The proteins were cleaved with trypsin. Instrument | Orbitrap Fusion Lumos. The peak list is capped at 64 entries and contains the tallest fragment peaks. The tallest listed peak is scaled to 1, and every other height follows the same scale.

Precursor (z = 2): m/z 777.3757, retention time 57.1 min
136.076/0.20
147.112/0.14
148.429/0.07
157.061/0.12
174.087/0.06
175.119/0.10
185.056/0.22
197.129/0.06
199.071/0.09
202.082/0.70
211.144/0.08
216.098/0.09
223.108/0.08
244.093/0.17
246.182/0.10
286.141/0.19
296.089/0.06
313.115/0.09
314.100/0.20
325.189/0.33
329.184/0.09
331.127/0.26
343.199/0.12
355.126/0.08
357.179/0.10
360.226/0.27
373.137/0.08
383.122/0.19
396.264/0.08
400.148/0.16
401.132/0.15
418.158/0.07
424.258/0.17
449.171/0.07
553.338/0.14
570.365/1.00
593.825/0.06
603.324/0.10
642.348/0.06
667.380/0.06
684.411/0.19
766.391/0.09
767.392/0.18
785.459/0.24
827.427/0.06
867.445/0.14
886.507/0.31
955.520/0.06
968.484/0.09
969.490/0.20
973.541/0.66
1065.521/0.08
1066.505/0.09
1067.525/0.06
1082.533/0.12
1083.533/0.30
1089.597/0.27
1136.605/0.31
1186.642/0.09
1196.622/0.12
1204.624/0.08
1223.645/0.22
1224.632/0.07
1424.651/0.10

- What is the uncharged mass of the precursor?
  (m/z − 1.00728) × 2 = 1552.737 Da.

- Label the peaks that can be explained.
  147.112: y1+ +K
246.182: y2+ +V
360.226: y3+ +N
570.365: y5+ +PL
684.411: y6+ +N
785.459: y7+ +T
886.507: y8+ +T
973.541: y9+ +S
1136.605: y10+ +Y
1223.645: y11+ +S
202.082: b2+ +SN
331.127: b3+ +E
418.158: b4+ +S
343.199: y3-NH3+
553.338: y5-NH3+
667.380: y6-NH3+
955.520: y9-H2O+
603.324: y11-H2O++
185.056: b2-NH3+
313.115: b3-H2O+
314.100: b3-NH3+
400.148: b4-H2O+
401.132: b4-NH3+
174.087: a2+
211.144: PL internal
216.098: TN internal
244.093: NE internal
325.189: NPL internal
424.258: PLNV internal
136.076: Imm-Y

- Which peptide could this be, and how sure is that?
  SNESYSTTNPLNVK
Posterior probability: 0.99

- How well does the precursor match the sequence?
  theoretical_mz=777.3757; error=0.0 ppm.

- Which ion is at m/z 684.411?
  The peak at m/z 684.411 belongs to y6+, i.e. the last 6 residues (NPLNVK), charge 1+.

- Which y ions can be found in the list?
  y1, y2, y3, y5, y6, y7, y8, y9, y10 and y11.